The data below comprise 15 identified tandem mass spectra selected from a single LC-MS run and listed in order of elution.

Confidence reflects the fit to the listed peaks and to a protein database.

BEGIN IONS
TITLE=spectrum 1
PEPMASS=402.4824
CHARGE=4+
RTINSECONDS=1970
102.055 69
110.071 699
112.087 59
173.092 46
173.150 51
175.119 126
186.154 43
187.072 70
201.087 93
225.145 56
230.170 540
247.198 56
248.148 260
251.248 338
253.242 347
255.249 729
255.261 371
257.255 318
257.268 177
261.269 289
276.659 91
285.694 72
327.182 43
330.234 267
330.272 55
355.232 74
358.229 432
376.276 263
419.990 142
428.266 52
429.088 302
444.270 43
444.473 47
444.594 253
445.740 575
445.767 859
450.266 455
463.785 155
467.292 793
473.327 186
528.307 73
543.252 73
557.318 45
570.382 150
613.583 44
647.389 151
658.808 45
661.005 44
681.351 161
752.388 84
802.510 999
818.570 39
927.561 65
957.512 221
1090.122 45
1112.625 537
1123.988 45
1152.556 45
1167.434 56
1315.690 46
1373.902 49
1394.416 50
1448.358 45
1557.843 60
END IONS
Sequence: (+229.16)-QHGEAERPPK(+229.16) 0.99
Formula: C64[13C]8H117N19[15N]2O20 | Cleavages seen: 8 of 9
Marked peaks:
m/z 376.276: y1
m/z 473.327: y2
m/z 570.382: y3
m/z 285.694: y3 2+
m/z 428.266: y5 2+
m/z 463.785: y6 2+
m/z 528.307: y7 2+
m/z 1112.625: y8
m/z 358.229: b1
m/z 248.148: b2 2+
m/z 276.659: b3 2+
m/z 681.351: b4
m/z 752.388: b5
m/z 355.232: y4-NH3 2+
m/z 330.234: a1
m/z 467.292: a2
m/z 102.055: E immonium
m/z 110.071: H immonium
m/z 112.087: R-NH3 immonium
m/z 230.170: intact tag

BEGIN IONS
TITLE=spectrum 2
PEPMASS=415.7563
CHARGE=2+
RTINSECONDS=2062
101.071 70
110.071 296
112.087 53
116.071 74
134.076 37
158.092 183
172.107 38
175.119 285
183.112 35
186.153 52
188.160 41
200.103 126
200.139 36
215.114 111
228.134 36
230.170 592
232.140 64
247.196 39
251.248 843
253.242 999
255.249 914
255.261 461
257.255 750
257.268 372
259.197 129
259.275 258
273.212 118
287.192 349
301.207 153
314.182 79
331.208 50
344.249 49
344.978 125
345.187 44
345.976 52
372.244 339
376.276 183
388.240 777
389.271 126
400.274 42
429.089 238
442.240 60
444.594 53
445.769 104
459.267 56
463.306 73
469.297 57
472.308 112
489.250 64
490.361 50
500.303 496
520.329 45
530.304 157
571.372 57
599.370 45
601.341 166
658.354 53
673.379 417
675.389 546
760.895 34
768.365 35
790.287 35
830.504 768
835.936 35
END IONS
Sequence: (+229.16)-AAAAAAR 0.90
Formula: C32[13C]4H64N11[15N]O10 | Cleavages seen: 3 of 6
Marked peaks:
m/z 175.119: y1
m/z 459.267: y5
m/z 530.304: y6
m/z 301.207: b1
m/z 372.244: b2
m/z 158.092: y1-NH3
m/z 442.240: y5-NH3
m/z 273.212: a1
m/z 344.249: a2
m/z 830.504: prec
m/z 112.087: R-NH3 immonium
m/z 230.170: intact tag

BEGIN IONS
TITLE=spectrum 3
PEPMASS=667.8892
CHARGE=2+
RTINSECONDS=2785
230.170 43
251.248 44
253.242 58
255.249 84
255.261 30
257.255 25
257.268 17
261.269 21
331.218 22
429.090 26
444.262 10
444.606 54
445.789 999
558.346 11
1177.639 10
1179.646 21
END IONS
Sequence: (+229.16)-TVQEQGSK(+229.16) 0.90
Formula: C51[13C]8H101N13[15N]2O19 | Cleavages seen: 2 of 7
Marked peaks:
m/z 331.218: b1
m/z 558.346: b3
m/z 230.170: intact tag

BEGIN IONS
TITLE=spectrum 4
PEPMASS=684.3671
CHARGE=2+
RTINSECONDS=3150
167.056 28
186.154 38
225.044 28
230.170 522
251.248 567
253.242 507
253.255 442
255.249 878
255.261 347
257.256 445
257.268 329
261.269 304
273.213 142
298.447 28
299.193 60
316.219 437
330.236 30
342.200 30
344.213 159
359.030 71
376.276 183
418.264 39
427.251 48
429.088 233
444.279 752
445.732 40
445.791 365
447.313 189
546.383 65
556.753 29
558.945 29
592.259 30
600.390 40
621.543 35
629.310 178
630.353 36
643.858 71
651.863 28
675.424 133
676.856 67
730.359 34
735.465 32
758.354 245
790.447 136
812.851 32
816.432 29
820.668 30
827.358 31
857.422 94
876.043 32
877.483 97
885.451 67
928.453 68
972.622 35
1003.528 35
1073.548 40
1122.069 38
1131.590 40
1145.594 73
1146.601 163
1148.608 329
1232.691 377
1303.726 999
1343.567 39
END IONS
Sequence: (+229.16)-NM(+15.99)SDEVAK(+229.16) 0.90
Formula: C51[13C]8H100N12[15N]2O20S | Cleavages seen: 7 of 7
Marked peaks:
m/z 376.276: y1
m/z 447.313: y2
m/z 546.383: y3
m/z 675.424: y4
m/z 790.447: y5
m/z 877.483: y6
m/z 344.213: b1
m/z 427.251: b2-CH4SO
m/z 629.310: b4-CH4SO
m/z 758.354: b5-CH4SO
m/z 857.422: b6-CH4SO
m/z 928.453: b7-CH4SO
m/z 316.219: a1
m/z 230.170: intact tag

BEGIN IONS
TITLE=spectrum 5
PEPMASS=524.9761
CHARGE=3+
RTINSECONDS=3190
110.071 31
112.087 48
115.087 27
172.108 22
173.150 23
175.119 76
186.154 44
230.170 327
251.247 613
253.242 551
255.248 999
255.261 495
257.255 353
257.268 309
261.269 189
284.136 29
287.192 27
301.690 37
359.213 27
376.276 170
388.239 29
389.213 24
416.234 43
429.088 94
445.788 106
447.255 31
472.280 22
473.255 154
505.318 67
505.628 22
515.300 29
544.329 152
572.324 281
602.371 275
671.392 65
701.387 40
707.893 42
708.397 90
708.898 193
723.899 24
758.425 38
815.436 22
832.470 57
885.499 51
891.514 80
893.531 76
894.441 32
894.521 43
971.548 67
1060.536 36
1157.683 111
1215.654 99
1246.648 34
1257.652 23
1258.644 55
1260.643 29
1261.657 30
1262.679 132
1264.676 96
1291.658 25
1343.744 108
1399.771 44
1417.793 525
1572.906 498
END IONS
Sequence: (+229.16)-GEGVVSGRPEK(+229.16) 0.99
Formula: C62[13C]8H119N17[15N]2O21 | Cleavages seen: 9 of 10
Marked peaks:
m/z 376.276: y1
m/z 505.318: y2
m/z 602.371: y3
m/z 301.690: y3 2+
m/z 1157.683: y9
m/z 287.192: b1
m/z 416.234: b2
m/z 473.255: b3
m/z 572.324: b4
m/z 671.392: b5
m/z 758.425: b6
m/z 971.548: b8
m/z 885.499: y6-NH3
m/z 388.239: a2
m/z 544.329: a4
m/z 1572.906: prec
m/z 112.087: R-NH3 immonium
m/z 230.170: intact tag

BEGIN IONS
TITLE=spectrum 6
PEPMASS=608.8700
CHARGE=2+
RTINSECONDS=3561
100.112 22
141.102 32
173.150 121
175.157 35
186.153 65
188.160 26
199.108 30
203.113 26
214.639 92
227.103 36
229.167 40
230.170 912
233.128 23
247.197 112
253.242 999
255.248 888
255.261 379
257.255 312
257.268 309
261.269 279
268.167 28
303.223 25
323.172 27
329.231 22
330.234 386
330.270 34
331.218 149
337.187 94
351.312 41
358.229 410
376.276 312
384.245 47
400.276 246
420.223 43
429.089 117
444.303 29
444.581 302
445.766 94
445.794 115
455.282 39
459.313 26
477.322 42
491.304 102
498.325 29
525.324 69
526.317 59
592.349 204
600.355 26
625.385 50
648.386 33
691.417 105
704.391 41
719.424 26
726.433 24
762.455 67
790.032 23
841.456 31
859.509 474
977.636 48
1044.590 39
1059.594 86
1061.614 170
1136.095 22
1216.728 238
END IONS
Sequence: (+229.16)-QPAVTDK(+229.16) 0.99
Formula: C48[13C]8H95N11[15N]2O16 | Cleavages seen: 6 of 6
Marked peaks:
m/z 376.276: y1
m/z 491.304: y2
m/z 592.349: y3
m/z 691.417: y4
m/z 762.455: y5
m/z 859.509: y6
m/z 358.229: b1
m/z 455.282: b2
m/z 526.317: b3
m/z 625.385: b4
m/z 726.433: b5
m/z 841.456: b6
m/z 330.234: a1
m/z 498.325: a3
m/z 600.355: prec-NH3 2+
m/z 1216.728: prec
m/z 268.167: internal-PAV
m/z 230.170: intact tag

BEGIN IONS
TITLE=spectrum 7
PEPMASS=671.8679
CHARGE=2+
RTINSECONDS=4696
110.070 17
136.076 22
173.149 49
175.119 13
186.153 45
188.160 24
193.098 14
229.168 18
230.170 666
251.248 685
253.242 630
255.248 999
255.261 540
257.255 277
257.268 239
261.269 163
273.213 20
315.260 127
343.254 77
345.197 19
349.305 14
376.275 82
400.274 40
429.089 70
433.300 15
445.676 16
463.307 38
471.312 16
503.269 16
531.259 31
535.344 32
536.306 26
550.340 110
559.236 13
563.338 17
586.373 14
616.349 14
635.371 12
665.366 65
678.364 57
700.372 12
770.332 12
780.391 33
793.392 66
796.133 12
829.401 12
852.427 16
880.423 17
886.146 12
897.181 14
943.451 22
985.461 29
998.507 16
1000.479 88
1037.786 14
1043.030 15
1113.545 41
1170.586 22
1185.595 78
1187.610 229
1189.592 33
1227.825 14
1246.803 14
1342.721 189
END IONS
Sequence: (+229.16)-IGYDDSSK(+229.16) 0.90
Formula: C53[13C]8H97N11[15N]2O20 | Cleavages seen: 7 of 7
Marked peaks:
m/z 376.275: y1
m/z 463.307: y2
m/z 550.340: y3
m/z 665.366: y4
m/z 780.391: y5
m/z 943.451: y6
m/z 1000.479: y7
m/z 343.254: b1
m/z 400.274: b2
m/z 563.338: b3
m/z 678.364: b4
m/z 793.392: b5
m/z 880.423: b6
m/z 315.260: a1
m/z 535.344: a3
m/z 852.427: a6
m/z 1342.721: prec
m/z 136.076: Y immonium
m/z 230.170: intact tag

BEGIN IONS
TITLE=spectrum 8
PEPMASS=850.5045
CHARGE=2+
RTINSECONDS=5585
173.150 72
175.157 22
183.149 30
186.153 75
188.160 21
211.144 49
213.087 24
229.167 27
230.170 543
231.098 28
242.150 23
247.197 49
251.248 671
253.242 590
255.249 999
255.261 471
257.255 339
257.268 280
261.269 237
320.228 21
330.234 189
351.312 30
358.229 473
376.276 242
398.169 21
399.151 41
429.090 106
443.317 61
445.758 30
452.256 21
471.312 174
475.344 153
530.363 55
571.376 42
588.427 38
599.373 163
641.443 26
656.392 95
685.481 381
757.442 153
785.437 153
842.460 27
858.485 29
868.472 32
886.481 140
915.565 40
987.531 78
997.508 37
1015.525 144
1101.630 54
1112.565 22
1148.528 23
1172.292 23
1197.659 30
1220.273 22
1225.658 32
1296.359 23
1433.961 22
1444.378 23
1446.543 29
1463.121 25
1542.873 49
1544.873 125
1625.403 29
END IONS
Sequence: (+229.16)-QLQGETEPIVK(+229.16) 0.99
Formula: C70[13C]8H132N16[15N]2O23 | Cleavages seen: 10 of 10
Marked peaks:
m/z 376.276: y1
m/z 475.344: y2
m/z 588.427: y3
m/z 685.481: y4
m/z 915.565: y6
m/z 1101.630: y8
m/z 358.229: b1
m/z 471.312: b2
m/z 599.373: b3
m/z 656.392: b4
m/z 785.437: b5
m/z 886.481: b6
m/z 1015.525: b7
m/z 1225.658: b9
m/z 868.472: b6-H2O
m/z 997.508: b7-H2O
m/z 330.234: a1
m/z 443.317: a2
m/z 571.376: a3
m/z 757.442: a5
m/z 858.485: a6
m/z 987.531: a7
m/z 1197.659: a9
m/z 230.170: intact tag

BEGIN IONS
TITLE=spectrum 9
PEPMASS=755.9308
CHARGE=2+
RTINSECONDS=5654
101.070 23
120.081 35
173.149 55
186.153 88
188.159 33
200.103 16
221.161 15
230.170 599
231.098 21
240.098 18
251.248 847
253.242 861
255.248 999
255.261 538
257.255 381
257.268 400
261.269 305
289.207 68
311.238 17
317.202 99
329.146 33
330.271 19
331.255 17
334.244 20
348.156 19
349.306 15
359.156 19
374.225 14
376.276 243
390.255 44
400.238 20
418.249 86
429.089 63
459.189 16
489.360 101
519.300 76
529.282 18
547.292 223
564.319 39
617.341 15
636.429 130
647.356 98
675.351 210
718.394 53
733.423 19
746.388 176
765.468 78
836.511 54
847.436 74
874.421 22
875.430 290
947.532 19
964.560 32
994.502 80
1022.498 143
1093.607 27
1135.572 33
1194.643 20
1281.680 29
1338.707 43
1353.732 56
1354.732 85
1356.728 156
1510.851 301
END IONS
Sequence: (+229.16)-STEQAEFLK(+229.16) 0.99
Formula: C62[13C]8H113N13[15N]2O21 | Cleavages seen: 8 of 8
Marked peaks:
m/z 376.276: y1
m/z 489.360: y2
m/z 636.429: y3
m/z 765.468: y4
m/z 836.511: y5
m/z 964.560: y6
m/z 1093.607: y7
m/z 317.202: b1
m/z 418.249: b2
m/z 547.292: b3
m/z 675.351: b4
m/z 746.388: b5
m/z 875.430: b6
m/z 1022.498: b7
m/z 1135.572: b8
m/z 947.532: y6-NH3
m/z 400.238: b2-H2O
m/z 529.282: b3-H2O
m/z 289.207: a1
m/z 390.255: a2
m/z 519.300: a3
m/z 647.356: a4
m/z 718.394: a5
m/z 847.436: a6
m/z 994.502: a7
m/z 1510.851: prec
m/z 329.146: internal-EQA
m/z 348.156: internal-AEF
m/z 359.156: internal-TEQ
m/z 101.070: Q immonium
m/z 120.081: F immonium
m/z 230.170: intact tag

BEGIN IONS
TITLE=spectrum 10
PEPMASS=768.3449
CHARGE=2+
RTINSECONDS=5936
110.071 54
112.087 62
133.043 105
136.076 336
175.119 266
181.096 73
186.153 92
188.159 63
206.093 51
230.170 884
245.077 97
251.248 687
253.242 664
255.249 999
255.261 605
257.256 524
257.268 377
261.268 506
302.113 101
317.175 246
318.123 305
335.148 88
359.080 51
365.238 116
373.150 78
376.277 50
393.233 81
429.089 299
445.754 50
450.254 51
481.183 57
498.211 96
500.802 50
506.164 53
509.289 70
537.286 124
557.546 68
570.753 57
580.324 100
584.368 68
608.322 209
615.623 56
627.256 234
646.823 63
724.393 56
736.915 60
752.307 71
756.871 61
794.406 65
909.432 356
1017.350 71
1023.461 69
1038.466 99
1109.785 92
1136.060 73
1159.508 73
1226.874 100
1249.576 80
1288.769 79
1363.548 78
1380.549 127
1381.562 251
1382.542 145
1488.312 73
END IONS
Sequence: (+229.16)-YGSAWDEYC(+57.02)R 0.99
Formula: C65[13C]4H95N16[15N]O21S | Cleavages seen: 9 of 9
Marked peaks:
m/z 175.119: y1
m/z 335.148: y2
m/z 498.211: y3
m/z 627.256: y4
m/z 393.233: b1
m/z 450.254: b2
m/z 537.286: b3
m/z 608.322: b4
m/z 794.406: b5
m/z 909.432: b6
m/z 1038.466: b7
m/z 318.123: y2-NH3
m/z 481.183: y3-NH3
m/z 365.238: a1
m/z 509.289: a3
m/z 580.324: a4
m/z 373.150: internal-AWD
m/z 112.087: R-NH3 immonium
m/z 133.043: C(cam) immonium
m/z 136.076: Y immonium
m/z 230.170: intact tag

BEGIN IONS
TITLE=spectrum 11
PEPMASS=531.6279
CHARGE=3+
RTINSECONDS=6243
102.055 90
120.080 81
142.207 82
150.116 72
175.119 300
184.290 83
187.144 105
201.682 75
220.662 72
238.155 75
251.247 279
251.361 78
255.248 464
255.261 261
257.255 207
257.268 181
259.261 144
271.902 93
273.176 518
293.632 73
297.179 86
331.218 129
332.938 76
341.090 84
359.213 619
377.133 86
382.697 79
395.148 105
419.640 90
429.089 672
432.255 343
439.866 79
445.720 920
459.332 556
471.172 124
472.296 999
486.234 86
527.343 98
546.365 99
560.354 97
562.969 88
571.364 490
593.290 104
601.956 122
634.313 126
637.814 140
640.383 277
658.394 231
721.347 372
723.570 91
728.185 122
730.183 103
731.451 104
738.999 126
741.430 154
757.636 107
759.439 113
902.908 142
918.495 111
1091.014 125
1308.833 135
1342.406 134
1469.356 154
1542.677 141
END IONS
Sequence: (+229.16)-ELVSTLSSDSAVR 0.99
Formula: C64[13C]4H118N17[15N]O25 | Cleavages seen: 9 of 12
Marked peaks:
m/z 175.119: y1
m/z 432.255: y4
m/z 634.313: y6
m/z 721.347: y7
m/z 359.213: b1
m/z 472.296: b2
m/z 571.364: b3
m/z 658.394: b4
m/z 759.439: b5
m/z 640.383: b4-H2O
m/z 741.430: b5-H2O
m/z 331.218: a1
m/z 731.451: a5
m/z 102.055: E immonium

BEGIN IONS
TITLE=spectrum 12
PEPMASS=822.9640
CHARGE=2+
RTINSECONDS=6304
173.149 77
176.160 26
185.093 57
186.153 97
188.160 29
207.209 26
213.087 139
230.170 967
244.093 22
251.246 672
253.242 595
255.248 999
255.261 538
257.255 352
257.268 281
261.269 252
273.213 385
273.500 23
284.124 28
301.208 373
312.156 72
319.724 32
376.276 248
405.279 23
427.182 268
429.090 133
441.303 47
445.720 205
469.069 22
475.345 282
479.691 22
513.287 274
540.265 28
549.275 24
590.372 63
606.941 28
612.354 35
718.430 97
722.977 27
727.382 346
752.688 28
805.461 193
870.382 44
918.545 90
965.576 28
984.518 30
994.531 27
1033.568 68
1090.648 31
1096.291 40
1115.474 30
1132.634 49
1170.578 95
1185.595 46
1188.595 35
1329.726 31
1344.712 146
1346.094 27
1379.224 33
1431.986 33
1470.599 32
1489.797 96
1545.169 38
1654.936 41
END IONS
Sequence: (+229.16)-APDVDVSGADLK(+229.16) 0.90
Formula: C66[13C]8H123N15[15N]2O24 | Cleavages seen: 5 of 11
Marked peaks:
m/z 376.276: y1
m/z 918.545: y7
m/z 1033.568: y8
m/z 1132.634: y9
m/z 1344.712: y11
m/z 301.208: b1
m/z 513.287: b3
m/z 612.354: b4
m/z 727.382: b5
m/z 273.213: a1
m/z 244.093: internal-GAD
m/z 312.156: internal-PDV
m/z 427.182: internal-PDVD
m/z 230.170: intact tag

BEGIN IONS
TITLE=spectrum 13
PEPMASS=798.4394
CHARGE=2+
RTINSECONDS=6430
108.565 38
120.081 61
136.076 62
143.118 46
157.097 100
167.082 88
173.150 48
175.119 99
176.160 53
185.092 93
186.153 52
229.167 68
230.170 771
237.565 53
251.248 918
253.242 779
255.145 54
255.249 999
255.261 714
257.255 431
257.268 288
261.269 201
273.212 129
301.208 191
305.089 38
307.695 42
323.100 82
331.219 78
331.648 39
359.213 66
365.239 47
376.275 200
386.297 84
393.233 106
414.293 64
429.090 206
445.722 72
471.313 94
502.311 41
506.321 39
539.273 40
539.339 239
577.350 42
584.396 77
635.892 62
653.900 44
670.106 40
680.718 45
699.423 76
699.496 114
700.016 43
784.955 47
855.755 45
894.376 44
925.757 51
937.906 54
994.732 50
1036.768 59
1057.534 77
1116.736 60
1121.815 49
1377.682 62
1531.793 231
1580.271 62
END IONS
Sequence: (+229.16)-ALGLDENDYK(+229.16) 0.90
Formula: C65[13C]8H116N14[15N]2O23 | Cleavages seen: 7 of 9
Marked peaks:
m/z 376.275: y1
m/z 539.339: y2
m/z 301.208: b1
m/z 414.293: b2
m/z 471.313: b3
m/z 584.396: b4
m/z 699.423: b5
m/z 1057.534: b8
m/z 273.212: a1
m/z 386.297: a2
m/z 136.076: Y immonium
m/z 230.170: intact tag

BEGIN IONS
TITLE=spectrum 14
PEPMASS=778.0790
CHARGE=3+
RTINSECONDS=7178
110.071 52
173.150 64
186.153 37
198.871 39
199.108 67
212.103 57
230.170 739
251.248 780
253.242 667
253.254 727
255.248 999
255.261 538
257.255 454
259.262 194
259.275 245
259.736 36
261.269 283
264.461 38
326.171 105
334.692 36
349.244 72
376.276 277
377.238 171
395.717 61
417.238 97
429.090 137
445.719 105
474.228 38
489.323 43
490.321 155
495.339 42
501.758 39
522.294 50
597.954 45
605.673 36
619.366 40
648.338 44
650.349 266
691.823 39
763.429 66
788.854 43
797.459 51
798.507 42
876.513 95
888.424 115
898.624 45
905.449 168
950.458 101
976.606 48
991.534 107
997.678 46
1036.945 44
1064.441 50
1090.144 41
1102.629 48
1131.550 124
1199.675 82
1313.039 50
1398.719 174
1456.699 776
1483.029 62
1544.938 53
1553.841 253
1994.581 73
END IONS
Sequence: (+229.16)-SDTTRDPEPLDILC(+57.02)NK(+229.16) 0.99
Formula: C93[13C]8H168N24[15N]2O34S | Cleavages seen: 10 of 15
Marked peaks:
m/z 376.276: y1
m/z 490.321: y2
m/z 650.349: y3
m/z 763.429: y4
m/z 876.513: y5
m/z 991.534: y6
m/z 395.717: b5 2+
m/z 905.449: b6
m/z 501.758: b7 2+
m/z 1131.550: b8
m/z 1456.699: b11
m/z 888.424: b6-NH3
m/z 326.171: internal-PLD
m/z 474.228: internal-DTTR
m/z 230.170: intact tag

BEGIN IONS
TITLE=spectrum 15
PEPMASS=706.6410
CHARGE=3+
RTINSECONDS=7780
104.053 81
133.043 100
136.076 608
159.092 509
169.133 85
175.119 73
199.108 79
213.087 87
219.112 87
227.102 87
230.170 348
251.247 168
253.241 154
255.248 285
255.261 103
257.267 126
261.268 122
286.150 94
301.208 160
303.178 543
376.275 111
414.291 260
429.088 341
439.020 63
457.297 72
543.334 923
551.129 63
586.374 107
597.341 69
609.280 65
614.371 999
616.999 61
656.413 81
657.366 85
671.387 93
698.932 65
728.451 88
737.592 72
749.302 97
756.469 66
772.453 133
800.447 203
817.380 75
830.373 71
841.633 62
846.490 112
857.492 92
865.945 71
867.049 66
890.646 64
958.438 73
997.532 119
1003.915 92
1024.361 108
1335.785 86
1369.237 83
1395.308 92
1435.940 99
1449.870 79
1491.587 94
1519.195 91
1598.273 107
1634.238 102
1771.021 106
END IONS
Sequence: (+229.16)-AIEAWYMDC(+57.02)SDEDQR 0.99
Formula: C86[13C]4H133N22[15N]O32S2 | Cleavages seen: 9 of 14
Marked peaks:
m/z 175.119: y1
m/z 303.178: y2
m/z 749.302: y6
m/z 1024.361: y8
m/z 301.208: b1
m/z 414.291: b2
m/z 543.334: b3
m/z 614.371: b4
m/z 800.447: b5
m/z 286.150: y2-NH3
m/z 586.374: a4
m/z 772.453: a5
m/z 104.053: M immonium
m/z 133.043: C(cam) immonium
m/z 136.076: Y immonium
m/z 159.092: W immonium
m/z 230.170: intact tag

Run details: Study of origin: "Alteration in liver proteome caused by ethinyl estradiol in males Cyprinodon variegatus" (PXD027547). Sampled organism(s): Cyprinodon variegatus. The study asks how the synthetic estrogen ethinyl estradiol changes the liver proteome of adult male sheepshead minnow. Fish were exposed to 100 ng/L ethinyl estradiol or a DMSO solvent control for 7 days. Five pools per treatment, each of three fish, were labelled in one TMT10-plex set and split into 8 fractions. The sample: run type: fraction series; material: liver; sex: male; TMT mix: 5 ethinyl estradiol 100 ng/L pools and 5 solvent control (DMSO) pools; time: 7 days exposure. The proteins had been digested by trypsin. MS used: LTQ Orbitrap Elite.